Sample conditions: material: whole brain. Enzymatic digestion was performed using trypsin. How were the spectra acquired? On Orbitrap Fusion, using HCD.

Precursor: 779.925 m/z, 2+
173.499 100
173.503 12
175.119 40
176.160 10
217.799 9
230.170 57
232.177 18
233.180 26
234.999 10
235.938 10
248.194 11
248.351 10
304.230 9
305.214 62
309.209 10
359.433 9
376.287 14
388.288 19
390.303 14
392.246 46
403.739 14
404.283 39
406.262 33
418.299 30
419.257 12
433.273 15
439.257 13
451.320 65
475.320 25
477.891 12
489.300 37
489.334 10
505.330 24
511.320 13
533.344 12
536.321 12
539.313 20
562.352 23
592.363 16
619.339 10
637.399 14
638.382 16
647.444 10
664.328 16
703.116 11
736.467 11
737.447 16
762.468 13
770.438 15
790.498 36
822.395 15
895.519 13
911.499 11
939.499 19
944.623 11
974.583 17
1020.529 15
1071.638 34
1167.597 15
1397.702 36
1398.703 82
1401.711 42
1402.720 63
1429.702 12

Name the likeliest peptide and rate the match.
#1 (+304.21)-SFVVSAASTTER	98%

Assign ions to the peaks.
y1 = 175.119 | y6 = 664.328 | y8 = 822.395 | y10 = 1020.529 | y11 = 1167.597 | b1 = 392.246 | b2 = 539.313 | b3 = 638.382 | b4 = 737.447 | b6 = 895.519 | a2 = 511.320 | cleaved tag = 305.214

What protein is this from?
Pleckstrin homology domain-containing family F member 1 (Plekhf1, Q68FU1), residues 108 to 119.